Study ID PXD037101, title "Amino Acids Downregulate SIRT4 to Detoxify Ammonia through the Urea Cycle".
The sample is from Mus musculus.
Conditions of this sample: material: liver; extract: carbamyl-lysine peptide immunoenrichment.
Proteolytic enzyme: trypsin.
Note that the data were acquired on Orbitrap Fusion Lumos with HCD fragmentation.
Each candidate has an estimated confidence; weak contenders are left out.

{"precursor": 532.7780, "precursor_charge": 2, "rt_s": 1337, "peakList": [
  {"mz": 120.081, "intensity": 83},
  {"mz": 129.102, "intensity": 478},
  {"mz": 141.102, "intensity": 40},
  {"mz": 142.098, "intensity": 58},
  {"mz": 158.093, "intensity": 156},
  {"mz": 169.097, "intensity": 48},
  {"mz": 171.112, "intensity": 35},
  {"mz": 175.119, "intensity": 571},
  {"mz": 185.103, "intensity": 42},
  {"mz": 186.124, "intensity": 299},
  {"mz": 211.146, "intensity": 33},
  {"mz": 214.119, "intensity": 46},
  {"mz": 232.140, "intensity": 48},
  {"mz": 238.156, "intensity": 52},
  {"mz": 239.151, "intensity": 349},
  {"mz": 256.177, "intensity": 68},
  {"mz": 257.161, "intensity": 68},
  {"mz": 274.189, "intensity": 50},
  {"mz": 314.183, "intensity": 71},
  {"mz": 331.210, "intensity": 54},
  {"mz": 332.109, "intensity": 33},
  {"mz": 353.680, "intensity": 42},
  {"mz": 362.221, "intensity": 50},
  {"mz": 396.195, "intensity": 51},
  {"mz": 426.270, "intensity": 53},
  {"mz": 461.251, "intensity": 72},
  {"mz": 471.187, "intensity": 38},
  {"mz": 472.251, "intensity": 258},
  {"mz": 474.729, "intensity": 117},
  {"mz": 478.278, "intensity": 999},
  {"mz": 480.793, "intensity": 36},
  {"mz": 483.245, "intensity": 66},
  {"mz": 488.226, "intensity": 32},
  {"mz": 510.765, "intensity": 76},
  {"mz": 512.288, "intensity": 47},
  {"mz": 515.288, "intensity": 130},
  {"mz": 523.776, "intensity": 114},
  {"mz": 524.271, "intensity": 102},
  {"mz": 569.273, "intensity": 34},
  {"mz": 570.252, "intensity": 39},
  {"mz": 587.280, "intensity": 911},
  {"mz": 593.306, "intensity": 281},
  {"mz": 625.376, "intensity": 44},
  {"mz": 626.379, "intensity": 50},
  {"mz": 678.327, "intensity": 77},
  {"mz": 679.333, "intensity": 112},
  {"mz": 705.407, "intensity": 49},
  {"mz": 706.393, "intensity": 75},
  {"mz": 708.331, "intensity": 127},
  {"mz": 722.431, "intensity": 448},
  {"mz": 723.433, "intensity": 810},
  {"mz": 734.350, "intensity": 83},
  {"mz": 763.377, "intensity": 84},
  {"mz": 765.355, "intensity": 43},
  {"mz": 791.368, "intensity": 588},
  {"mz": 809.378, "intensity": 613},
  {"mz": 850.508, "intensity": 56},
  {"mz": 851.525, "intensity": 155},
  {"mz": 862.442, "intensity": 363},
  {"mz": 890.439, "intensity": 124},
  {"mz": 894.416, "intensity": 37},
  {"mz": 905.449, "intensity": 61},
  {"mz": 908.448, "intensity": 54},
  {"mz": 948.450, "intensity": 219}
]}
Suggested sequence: VRTDDFGVR
Certainty: very high
PTMs: none; Mass error: +0.4 ppm; Share of listed intensity explained: 64%; Bond coverage: 8 of 8; Taxon: Mus musculus; Observed mass: 1063.541 Da; Residues the ladder does not order: none
Peak assignments: [(175.119, "y1"), (274.189, "y2"), (331.210, "y3"), (478.278, "y4"), (593.306, "y5"), (708.331, "y6"), (809.378, "y7"), (483.245, "y8^2+"), (256.177, "b2"), (472.251, "b4"), (587.280, "b5"), (734.350, "b6"), (791.368, "b7"), (890.439, "b8"), (158.093, "y1-NH3"), (257.161, "y2-NH3"), (314.183, "y3-NH3"), (461.251, "y4-NH3"), (948.450, "y8-NH3"), (474.729, "y8-NH3^2+"), (239.151, "b2-NH3"), (569.273, "b5-H2O"), (570.252, "b5-NH3"), (763.377, "a7"), (862.442, "a8"), (523.776, "p-H2O^2+"), (524.271, "p-NH3^2+"), (332.109, "int(TDD)"), (120.081, "F immonium")]